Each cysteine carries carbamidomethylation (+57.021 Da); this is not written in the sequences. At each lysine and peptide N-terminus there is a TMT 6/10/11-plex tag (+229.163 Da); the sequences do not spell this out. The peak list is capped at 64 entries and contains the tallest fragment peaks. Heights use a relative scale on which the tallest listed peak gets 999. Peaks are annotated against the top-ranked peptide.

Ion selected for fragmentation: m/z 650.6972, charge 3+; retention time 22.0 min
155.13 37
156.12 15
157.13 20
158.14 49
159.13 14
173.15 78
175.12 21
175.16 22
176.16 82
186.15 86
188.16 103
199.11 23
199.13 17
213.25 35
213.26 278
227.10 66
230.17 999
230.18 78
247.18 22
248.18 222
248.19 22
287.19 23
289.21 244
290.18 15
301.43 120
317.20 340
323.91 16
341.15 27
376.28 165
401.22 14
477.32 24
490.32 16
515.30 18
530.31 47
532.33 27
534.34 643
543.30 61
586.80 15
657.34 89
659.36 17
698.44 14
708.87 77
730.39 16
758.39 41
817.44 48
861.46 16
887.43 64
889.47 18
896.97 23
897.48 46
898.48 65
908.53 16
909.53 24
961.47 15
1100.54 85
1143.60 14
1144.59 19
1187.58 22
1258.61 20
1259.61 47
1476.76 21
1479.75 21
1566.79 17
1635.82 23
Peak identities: 376.28 -> y1 | 477.32 -> y2 | 534.34 -> y3 | 532.33 -> y6^2 | 817.44 -> y11^2 | 317.20 -> b1 | 543.30 -> b3 | 657.34 -> b4 | 758.39 -> b5 | 887.43 -> b6 | 708.87 -> b9^2 | 289.21 -> a1 | 515.30 -> a3 | 730.39 -> a5 | 341.15 -> internal PEN | 530.31 -> internal GKD | 659.36 -> internal EGKD | 230.17 -> whole tag
Peptide candidates: {"SPENTEGKDGTK": "99%"}
PTMs: only the fixed ones; Calculated mass: 1949.0674 Da; Precursor mass error: +1.2 ppm; Explained intensity: 59%; Bonds covered: 8 of 11; Source protein: High mobility group nucleosome-binding domain-containing protein 3 (Hmgn3, Q9DCB1); Residues: 6-17; Protein's organism: Mus musculus; Stretches of unproven order: P2-E3, G7-D9

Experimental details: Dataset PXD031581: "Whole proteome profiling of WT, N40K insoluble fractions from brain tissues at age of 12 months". The sample comes from Mus musculus. Conditions of this sample: run type: fraction series; material: hippocampus; time: 12 months of age; extract: RIPA-insoluble fraction (8 M urea, 2% SDS); tmt mix: wild type and N40K transgenic; fraction: 32. Protein digestion was performed with trypsin. The spectra come from Q Exactive HF, and fragmentation was by HCD.